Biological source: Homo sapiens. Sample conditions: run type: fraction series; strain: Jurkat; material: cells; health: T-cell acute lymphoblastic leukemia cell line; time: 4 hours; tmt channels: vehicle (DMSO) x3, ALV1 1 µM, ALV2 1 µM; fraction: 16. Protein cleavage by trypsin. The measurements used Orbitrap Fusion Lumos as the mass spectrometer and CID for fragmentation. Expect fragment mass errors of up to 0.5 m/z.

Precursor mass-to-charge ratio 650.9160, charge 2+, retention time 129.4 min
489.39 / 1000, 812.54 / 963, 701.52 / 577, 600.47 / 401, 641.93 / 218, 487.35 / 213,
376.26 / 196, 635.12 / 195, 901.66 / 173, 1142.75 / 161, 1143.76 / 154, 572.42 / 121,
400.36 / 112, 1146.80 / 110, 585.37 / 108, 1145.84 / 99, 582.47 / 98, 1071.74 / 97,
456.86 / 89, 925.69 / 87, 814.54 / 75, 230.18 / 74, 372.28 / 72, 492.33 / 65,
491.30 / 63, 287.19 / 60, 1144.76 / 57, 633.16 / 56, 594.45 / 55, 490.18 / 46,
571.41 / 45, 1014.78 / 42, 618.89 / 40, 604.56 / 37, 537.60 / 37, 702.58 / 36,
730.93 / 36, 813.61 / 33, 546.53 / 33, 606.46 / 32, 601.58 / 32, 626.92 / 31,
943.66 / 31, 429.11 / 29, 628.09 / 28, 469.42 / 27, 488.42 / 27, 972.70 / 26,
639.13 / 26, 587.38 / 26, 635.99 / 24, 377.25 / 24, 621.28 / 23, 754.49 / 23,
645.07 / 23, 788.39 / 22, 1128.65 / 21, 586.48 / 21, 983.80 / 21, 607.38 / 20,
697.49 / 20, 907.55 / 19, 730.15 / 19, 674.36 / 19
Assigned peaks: 489.39 y2, 812.54 b6, 701.52 y4, 600.47 b4, 641.93 parent-H2O++, 487.35 b3, 376.26 y1, 901.66 y6, 572.42 a4, 400.36 b2, 582.47 b4-H2O, 925.69 b7, 814.54 y5, 372.28 a2, 287.19 b1, 1014.78 y7, 604.56 y3, 702.58 y4 isotope, 813.61 b6 isotope, 601.58 b4 isotope, 469.42 b3-H2O, 488.42 b3 isotope, 587.38 y3-NH3, 377.25 y1 isotope, 697.49 b5, 907.55 b7-H2O
Proposed peptide: [+229.1629]-GLSLPDIK[+229.1629], 99%
PTMs: a TMT 6/10/11-plex tag on the N-terminus and a TMT 6/10/11-plex tag on K8; Explained intensity: 69%; Source protein: Regulator of G-protein signaling 14 (RGS14, O43566); Organism: Homo sapiens; Order not shown by the fragments: none